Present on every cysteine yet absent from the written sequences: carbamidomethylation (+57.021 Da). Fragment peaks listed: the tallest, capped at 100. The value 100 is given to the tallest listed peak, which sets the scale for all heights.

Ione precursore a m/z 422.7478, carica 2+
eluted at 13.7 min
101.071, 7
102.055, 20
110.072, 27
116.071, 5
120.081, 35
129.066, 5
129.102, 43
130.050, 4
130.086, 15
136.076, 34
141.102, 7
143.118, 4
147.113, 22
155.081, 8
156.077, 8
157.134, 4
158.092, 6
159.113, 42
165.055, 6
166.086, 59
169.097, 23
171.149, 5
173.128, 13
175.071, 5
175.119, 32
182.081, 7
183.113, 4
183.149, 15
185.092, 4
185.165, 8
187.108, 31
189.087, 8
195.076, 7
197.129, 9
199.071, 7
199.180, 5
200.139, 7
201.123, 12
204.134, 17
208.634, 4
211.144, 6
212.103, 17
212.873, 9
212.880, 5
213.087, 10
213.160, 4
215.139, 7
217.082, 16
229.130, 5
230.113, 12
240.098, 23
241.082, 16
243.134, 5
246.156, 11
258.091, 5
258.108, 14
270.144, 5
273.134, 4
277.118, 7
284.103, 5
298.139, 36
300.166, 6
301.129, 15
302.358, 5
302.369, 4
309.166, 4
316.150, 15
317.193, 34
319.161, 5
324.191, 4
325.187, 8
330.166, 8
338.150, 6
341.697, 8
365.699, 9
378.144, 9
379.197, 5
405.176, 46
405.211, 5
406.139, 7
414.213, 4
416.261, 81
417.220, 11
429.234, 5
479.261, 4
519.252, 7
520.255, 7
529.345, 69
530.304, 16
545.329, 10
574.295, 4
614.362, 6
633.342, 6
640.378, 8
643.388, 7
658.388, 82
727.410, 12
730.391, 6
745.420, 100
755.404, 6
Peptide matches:
1. VSQ[+0.9840]IVAAR: near certain
Mods: deamidation on Q3
Theoretical neutral mass: 843.4814 Da
Error: -0.4 ppm
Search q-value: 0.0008
Fragment assignments: 158.092 (y1-17), 159.113 (a2), 169.097 (b2-18), 175.119 (y1), 185.165 (internal-IV-28), 187.108 (b2), 189.087 (internal-SQ[+0.9840]-28), 199.071 (internal-SQ[+0.9840]-18), 208.634 (y4^2), 213.160 (internal-IV), 215.139 (internal-Q[+0.9840]I-28), 217.082 (internal-SQ[+0.9840]), 229.130 (y2-17), 243.134 (internal-Q[+0.9840]I), 246.156 (y2), 298.139 (b3-18), 300.166 (y3-17), 316.150 (b3), 317.193 (y3), 330.166 (internal-SQ[+0.9840]I), 416.261 (y4), 429.234 (b4), 529.345 (y5), 658.388 (y6), 727.410 (y7-18), 745.420 (y7)

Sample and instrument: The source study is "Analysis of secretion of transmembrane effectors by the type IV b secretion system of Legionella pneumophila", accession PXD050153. The sample material stems from Legionella pneumophila. The sample was digested using trypsin. Peptides were fragmented with HCD and the spectra were recorded on Q Exactive.